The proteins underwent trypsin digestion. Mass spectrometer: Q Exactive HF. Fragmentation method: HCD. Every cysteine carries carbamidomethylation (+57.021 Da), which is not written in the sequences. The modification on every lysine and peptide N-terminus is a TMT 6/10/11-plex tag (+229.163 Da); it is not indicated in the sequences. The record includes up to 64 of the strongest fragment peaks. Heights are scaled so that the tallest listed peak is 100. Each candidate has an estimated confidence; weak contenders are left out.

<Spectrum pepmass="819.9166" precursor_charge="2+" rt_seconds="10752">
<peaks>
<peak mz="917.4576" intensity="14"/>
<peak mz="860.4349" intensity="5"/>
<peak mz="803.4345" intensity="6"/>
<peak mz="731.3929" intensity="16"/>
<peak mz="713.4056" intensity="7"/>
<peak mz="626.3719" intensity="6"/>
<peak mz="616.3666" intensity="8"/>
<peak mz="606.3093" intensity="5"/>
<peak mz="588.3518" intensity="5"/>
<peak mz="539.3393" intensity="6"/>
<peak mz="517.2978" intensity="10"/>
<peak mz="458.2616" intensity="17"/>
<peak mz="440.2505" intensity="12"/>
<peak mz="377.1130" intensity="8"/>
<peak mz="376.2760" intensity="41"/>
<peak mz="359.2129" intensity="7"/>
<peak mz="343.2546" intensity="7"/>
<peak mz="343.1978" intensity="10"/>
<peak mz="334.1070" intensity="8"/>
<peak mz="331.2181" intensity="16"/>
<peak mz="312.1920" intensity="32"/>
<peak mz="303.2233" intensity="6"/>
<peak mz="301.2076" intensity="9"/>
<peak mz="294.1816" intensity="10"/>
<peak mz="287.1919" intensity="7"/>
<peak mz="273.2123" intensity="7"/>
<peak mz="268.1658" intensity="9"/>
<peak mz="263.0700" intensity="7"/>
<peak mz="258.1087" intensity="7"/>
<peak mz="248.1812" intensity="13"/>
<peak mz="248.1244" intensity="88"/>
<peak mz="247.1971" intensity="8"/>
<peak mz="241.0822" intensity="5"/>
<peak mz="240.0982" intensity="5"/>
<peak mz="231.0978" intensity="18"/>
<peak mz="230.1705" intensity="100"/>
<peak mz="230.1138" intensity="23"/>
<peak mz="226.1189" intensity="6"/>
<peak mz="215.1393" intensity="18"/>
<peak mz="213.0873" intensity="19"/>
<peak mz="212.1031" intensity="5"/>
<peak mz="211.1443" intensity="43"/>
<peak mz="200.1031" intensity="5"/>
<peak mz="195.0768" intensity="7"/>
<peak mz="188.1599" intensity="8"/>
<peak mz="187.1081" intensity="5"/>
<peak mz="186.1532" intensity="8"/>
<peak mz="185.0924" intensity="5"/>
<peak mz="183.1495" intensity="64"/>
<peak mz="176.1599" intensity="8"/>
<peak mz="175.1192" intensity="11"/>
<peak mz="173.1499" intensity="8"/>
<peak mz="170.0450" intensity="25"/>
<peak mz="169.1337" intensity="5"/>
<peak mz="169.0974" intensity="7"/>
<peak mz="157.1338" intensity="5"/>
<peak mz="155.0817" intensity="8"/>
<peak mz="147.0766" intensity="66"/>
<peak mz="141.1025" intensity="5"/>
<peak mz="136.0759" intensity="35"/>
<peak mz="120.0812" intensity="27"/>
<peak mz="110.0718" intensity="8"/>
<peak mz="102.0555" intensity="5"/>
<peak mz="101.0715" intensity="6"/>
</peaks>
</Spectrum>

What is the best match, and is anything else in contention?
TWVDEGYTPLTQ, probability 0.99

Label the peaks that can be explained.
mz,ion
230.1705,intact tag
248.1244,y2
147.0766,y1
136.0759,immonium Y
312.1920,internal TPL
230.1138,y2-H2O
231.0978,y2-NH3
458.2616,y4
731.3929,b4
331.2181,b1
917.4576,b6
440.2505,y4-H2O
294.1816,internal TPL-H2O
517.2978,b2
343.1978,y3-H2O
616.3666,b3
303.2233,a1
101.0715,immonium Q
102.0555,immonium E
860.4349,b5

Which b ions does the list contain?
b1, b2, b3, b4, b5 and b6.

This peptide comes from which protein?
Glycerol-3-phosphate dehydrogenase [NAD(+)] (EHUX00137_LOCUS27925, A0A7S3WNR7), residues 78 to 89; the same sequence is also encoded elsewhere (other genes: 3).